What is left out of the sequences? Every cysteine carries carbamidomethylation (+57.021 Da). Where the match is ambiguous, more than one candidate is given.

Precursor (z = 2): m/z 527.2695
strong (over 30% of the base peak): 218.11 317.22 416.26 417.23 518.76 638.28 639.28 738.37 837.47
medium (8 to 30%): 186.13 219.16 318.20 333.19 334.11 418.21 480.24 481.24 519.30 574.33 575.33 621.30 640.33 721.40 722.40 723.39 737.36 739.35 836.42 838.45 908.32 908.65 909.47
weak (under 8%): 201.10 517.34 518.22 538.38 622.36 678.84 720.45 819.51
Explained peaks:
218.11: y2
317.22: y3
416.26: y4
517.34: y5
574.33: y6
721.40: y7
186.13: b2
333.19: b3
480.24: b4
638.28: b6
737.36: b7
836.42: b8
201.10: y2-NH3
621.30: b6-NH3
720.45: b7-NH3
819.51: b8-NH3
518.76: precursor-H2O^2+
622.36: b6-NH3 M+1
Interpretation: GQFFGTVVAQ - 0.99
Modified residues: none
Share of listed intensity explained: 47%
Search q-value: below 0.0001
Taxon: Prymnesium parvum
Observed mass: 1052.524 Da
Order not fixed by the main ion series: G1-Q2, A9-Q10

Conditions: Sampled organism(s): Prymnesium parvum. The sample: strain: 12B1; material: lyophilized cell pellet; extract: tryptic peptides (urea/SDS lysate). The sample was digested using trypsin. Mass spectrometer: Orbitrap Fusion. Fragmentation method: CID. MS2 resolution: low (0.5 m/z tolerance).